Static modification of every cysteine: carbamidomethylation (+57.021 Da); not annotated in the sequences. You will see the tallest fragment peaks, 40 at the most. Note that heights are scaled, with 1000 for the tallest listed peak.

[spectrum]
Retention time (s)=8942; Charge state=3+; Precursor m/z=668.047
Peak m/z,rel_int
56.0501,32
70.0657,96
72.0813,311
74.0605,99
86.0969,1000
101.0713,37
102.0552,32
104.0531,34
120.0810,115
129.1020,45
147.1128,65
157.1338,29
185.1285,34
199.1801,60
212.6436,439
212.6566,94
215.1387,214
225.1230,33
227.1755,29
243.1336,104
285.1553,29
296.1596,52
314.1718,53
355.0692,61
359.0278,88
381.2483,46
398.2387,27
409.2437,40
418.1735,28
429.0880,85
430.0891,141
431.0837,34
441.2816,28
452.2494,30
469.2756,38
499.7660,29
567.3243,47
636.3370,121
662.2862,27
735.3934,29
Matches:
#1 EIALGNLLALTGTVAAM[Oxidation]TVK (probable, 90%)
Modified residues: oxidation on M17
Monoisotopic mass: 2001.1180 Da
Share of listed intensity explained: 61%
Cleavages seen: 4 of 19
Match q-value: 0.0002
Peaks accounted for:
72.0813	imm(V)
74.0605	y1 2+
86.0969	imm(L/I)
102.0552	a1
104.0531	imm(M)
129.1020	y1-H2O
147.1128	y1
157.1338	internal IA-CO
185.1285	internal IA
199.1801	internal LL-CO
215.1387	a2
225.1230	b2-H2O
227.1755	internal LL
243.1336	b2
285.1553	internal LGN
296.1596	b3-H2O
314.1718	b3
398.2387	internal LGNL
409.2437	b4-H2O
636.3370	y6

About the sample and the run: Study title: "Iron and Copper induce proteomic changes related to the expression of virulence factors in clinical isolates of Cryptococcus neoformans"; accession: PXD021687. Organism(s): Cryptococcus neoformans VNI. Experimental condition: strain: clinical isolate 2807 (VNI); material: cytoplasmic protein extract of yeast cells; medium: minimal medium. enzyme=trypsin. Acquisition was done on Q Exactive HF.